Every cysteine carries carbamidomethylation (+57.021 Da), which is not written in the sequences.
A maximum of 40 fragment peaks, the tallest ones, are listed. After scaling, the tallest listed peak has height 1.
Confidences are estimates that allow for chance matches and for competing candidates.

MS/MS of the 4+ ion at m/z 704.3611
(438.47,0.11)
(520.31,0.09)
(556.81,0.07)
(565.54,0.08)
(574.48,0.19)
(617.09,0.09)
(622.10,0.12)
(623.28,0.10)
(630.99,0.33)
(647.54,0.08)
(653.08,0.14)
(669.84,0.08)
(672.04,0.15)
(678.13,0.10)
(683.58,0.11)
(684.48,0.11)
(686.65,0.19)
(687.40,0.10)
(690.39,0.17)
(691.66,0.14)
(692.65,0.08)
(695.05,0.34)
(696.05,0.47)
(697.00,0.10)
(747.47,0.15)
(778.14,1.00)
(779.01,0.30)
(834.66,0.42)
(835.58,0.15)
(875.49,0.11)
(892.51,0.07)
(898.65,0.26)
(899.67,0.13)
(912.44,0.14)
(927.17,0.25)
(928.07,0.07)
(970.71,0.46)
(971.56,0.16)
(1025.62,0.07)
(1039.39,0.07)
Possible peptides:
1. LGAHTGPIQSGQIYSGGSISVFHELMK [highly likely, 90%]
Modified residues: none; Monoisotopic mass: 2813.4170 Da; Error: -0.6 ppm; Bonds covered: 9 of 26; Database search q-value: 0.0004; Neutral mass: 2813.415 Da; Order not shown by the fragments: L1-I8, G16-H23, E24-K27
Labelled peaks:
- y14^2+, 778.14
- y13^2+, 696.05
- y18^2+, 970.71
- y15^2+, 834.66
- b13^2+, 630.99
- y16^2+, 898.65
- y17^2+, 927.17
- b12^2+, 574.48
- b8, 747.47
- y12^2+, 653.08
- b9, 875.49
- b9^2+, 438.47
- y4, 520.31
- y18^3+, 647.54
- y19-H2O^2+, 1025.62
- y15^3+, 556.81

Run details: organism=Magallana gigas. Sample conditions: material: gill mitochondria; extract: phosphoprotein-enriched mitochondrial proteins. The sample was digested using trypsin. Expect fragment mass errors of up to 0.5 m/z.